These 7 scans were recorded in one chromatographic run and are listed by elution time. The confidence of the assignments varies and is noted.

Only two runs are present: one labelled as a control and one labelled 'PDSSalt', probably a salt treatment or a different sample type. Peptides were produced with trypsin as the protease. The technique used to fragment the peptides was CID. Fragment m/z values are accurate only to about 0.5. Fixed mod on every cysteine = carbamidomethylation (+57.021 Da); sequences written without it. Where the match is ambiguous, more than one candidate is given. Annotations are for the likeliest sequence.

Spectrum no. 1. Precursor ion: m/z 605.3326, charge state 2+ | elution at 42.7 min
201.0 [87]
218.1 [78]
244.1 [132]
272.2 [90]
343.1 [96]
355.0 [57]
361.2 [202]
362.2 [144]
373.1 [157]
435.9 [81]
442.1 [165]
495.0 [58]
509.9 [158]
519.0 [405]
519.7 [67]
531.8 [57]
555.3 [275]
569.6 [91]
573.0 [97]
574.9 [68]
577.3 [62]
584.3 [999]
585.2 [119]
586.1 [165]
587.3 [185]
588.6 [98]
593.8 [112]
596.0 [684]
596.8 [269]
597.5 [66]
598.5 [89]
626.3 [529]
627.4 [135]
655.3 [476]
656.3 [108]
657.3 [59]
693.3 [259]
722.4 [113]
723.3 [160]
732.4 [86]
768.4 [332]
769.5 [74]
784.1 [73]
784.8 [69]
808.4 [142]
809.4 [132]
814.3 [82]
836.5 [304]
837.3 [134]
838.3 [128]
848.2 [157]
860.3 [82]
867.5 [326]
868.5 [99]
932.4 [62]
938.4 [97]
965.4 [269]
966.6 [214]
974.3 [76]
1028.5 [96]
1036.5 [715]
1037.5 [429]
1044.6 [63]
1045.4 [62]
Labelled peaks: {"y2 +PR": 272.2, "y5 +PTN": 584.3, "y6 +A": 655.3, "y7 +L": 768.4, "y8 +V": 867.5, "b3 +N(+0.98)GA": 244.1, "b4 +V": 343.1, "b5 +V": 442.1, "b6 +L": 555.3, "b7 +A": 626.3, "b8 +P": 723.3, "b10 +TN": 938.4, "parent-H2O^2": 596.0, "y5 iso1": 585.2, "b7 iso1": 627.4, "y6 iso1": 656.3, "y7 iso1": 769.5, "y8 iso1": 868.5}
Peptide call: N(+0.98)GAVVLAPTNPR
ID confidence: good
Matched intensity: 42% | Backbone bonds with an ion: 7 of 11 | Residues whose order the peaks leave open: N1-A3, T9-N10, P11-R12

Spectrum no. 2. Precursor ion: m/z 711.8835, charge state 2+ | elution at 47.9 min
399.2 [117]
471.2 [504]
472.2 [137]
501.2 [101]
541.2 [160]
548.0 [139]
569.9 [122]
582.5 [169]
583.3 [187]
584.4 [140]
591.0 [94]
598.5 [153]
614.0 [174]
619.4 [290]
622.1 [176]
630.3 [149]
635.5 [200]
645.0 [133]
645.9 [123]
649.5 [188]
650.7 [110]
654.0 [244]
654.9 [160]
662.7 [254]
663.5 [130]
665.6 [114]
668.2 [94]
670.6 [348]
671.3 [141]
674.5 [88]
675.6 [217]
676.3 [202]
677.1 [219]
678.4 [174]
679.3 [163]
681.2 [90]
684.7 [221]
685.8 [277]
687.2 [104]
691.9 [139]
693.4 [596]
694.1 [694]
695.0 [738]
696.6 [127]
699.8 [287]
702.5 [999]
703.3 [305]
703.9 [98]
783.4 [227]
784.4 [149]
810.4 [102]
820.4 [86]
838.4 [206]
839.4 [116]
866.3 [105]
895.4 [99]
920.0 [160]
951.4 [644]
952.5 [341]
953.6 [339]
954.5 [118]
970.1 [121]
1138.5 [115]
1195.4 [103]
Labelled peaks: {"y4": 471.2, "y7 +LLI": 810.4, "y11^2": 654.0, "b7": 838.4, "b8 +I": 951.4, "b7-H2O": 820.4, "parent-H2O^2": 702.5, "y4 iso1": 472.2, "b7 iso1": 839.4, "b8 iso1": 952.5}
Peptide call: DQCAHLLIPLNK with an M+1 precursor
ID confidence: speculative

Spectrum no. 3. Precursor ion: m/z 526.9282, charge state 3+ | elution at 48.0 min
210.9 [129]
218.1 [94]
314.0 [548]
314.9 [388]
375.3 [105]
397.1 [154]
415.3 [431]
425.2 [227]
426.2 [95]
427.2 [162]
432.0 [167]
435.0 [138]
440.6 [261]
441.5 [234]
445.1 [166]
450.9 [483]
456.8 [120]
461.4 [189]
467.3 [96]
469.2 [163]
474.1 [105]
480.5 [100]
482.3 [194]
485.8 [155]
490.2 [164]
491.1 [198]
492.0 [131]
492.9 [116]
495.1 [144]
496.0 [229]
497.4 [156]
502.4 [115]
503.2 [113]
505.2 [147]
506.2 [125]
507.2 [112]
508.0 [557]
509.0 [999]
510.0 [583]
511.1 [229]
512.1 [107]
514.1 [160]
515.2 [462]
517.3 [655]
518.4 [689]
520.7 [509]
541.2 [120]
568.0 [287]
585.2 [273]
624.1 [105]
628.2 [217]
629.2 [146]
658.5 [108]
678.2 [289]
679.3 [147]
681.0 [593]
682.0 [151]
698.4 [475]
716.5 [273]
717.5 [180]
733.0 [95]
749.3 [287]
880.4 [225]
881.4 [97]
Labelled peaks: {"y2 +AK": 218.1, "y6": 678.2, "y7 +A": 749.3, "y7^2": 375.3, "y8 +M": 880.4, "y8^2": 440.6, "y9^2 +I": 497.4, "b5": 585.2, "b6 +I": 698.4, "b7^2 +M": 415.3, "b8^2 +A": 450.9, "b9^2 +E": 515.2, "b12^2 +EMA": 681.0, "b13^2 +A": 716.5, "parent-H2O^3": 520.7, "y6 iso1": 679.3, "y8 iso1": 881.4}
Peptide call: RGEEIIMAEEMAAK with an M+1 precursor
ID confidence: firm
Matched intensity: 33% | Backbone bonds with an ion: 7 of 13 | Residues whose order the peaks leave open: R1-I5, E10-A12

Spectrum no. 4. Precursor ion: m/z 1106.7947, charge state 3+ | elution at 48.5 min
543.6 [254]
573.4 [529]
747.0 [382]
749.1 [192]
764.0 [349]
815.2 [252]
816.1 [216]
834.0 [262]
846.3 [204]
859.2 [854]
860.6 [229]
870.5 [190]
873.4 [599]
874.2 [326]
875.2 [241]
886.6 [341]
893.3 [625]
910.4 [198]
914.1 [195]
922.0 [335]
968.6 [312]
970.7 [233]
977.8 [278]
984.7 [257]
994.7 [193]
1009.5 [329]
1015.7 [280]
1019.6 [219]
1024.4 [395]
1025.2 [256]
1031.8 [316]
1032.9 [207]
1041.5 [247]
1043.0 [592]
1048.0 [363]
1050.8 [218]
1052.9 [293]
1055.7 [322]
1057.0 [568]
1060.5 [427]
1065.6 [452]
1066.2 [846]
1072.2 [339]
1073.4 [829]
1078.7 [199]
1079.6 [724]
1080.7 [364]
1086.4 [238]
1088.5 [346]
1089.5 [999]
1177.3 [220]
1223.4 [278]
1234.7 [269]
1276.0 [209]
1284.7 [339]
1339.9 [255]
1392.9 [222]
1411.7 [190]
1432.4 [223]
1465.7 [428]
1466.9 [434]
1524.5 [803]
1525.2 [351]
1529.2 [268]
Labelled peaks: {"y10": 1015.7, "y11 +A": 1086.4, "y18^2": 815.2, "y20^2 +GV": 893.3, "y21^2 +G": 922.0, "y24^2 +GGY": 1060.5, "y27^2 +GYQ": 1234.7, "y33^3": 1019.6, "b32^2": 1466.9, "b33^2 +D": 1524.5, "y15-NH3": 1411.7, "b22^2 or y23^2": 1031.8}
Peptide call: DFGSENSNGYQGGYGGVGSGDGAVAGGGDGERDPR
ID confidence: tentative

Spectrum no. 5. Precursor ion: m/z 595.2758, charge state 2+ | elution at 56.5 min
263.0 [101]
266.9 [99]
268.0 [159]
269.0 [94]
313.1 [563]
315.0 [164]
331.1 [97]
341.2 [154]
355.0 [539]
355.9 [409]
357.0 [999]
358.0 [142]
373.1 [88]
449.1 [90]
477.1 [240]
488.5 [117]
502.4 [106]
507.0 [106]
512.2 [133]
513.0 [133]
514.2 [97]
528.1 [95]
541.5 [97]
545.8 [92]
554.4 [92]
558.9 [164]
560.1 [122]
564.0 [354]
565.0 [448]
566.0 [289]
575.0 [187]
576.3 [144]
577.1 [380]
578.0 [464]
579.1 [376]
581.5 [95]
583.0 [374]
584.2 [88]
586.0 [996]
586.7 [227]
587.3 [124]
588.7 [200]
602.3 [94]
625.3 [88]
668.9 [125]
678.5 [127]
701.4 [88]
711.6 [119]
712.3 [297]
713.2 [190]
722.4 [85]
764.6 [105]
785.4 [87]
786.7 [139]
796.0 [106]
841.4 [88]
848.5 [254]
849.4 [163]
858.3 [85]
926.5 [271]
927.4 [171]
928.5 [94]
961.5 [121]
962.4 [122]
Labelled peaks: {"y4": 512.2, "y5 +L": 625.3, "y5^2": 313.1, "y6 +S": 712.3, "y6^2": 357.0, "y8 +DV": 926.5, "b2 +DF": 263.0, "b4 +DV": 477.1, "b5 +S": 564.0, "a4": 449.1, "parent-H2O^2": 586.0}
Peptide call: DFDVSLSYDK with an M+1 precursor
ID confidence: good
Matched intensity: 32% | Backbone bonds with an ion: 4 of 9 | Residues whose order the peaks leave open: D1-F2, D3-V4, S7-K10

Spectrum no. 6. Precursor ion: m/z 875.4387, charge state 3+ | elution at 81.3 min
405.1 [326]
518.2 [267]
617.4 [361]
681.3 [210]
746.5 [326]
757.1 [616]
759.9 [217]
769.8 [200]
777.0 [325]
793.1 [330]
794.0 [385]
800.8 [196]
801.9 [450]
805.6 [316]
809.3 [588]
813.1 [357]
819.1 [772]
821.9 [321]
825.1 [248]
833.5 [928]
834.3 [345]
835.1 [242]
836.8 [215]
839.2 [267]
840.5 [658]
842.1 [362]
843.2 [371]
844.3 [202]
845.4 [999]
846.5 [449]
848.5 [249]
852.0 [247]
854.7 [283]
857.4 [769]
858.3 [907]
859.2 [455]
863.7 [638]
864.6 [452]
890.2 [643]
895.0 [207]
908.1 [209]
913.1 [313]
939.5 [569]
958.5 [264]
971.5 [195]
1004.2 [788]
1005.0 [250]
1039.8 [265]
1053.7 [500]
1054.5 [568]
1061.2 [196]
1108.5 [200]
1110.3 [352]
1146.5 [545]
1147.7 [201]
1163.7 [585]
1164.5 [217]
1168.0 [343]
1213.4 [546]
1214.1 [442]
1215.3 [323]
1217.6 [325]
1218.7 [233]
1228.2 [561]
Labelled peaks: {"y3 +DDR": 405.1, "y4 +L": 518.2, "y5 +V": 617.4, "y6 +E": 746.5, "y7 +V": 845.4, "y8 +I": 958.5, "y10 +MQ": 1217.6, "y14^2": 842.1, "y16^2 +AA": 913.1, "y21^2": 1163.7, "y22^2 +V": 1213.4, "y22^3": 809.3, "b15^2": 769.8, "b16^2 +Q": 833.5, "b17^2 +I": 890.2, "b18^2 +V": 939.5, "b19^2 +E": 1004.2, "b20^2 +V": 1053.7, "b21^2 +L": 1110.3, "b22^2 +D": 1168.0, "y7 iso1": 846.5, "y10 iso1": 1218.7}
Peptide call: VVVGSEDLAANHDVMQIVEVLDDR with an M+1 precursor
ID confidence: firm
Matched intensity: 40% | Backbone bonds with an ion: 13 of 23 | Residues whose order the peaks leave open: G4-L8, N11-V14, D23-R24

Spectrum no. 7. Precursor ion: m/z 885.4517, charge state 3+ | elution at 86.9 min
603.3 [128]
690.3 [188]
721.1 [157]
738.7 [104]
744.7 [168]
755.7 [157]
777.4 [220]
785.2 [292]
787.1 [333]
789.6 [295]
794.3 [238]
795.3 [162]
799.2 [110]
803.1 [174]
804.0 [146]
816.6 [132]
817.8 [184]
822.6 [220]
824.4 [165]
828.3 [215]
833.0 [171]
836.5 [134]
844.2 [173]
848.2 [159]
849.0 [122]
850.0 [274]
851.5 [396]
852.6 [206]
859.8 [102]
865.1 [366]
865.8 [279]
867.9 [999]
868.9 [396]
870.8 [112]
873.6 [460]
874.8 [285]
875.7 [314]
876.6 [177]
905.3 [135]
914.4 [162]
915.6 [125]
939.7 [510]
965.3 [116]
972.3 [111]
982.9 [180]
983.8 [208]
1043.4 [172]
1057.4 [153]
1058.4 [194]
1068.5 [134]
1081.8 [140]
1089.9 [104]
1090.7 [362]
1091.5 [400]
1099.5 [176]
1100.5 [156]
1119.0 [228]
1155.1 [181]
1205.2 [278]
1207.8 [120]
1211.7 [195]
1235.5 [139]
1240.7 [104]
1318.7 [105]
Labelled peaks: {"y5": 603.3, "y6 +S": 690.3, "y7 +S": 777.4, "y9 +GA": 905.3, "y10 +Y": 1068.5, "b17^2": 875.7, "b19^2 +GA": 939.7, "b20^2 +S": 982.9, "b22^2 +SE": 1091.5, "b24^2 +DI": 1205.2, "b25^2 +A": 1240.7}
Peptide call: SPGAGEIIHEAVLALQYGASSEDIAR
ID confidence: good
Matched intensity: 19% | Backbone bonds with an ion: 8 of 25 | Termini: one end was not made by the enzyme | Residues whose order the peaks leave open: S1-Q16, G18-A19, D23-I24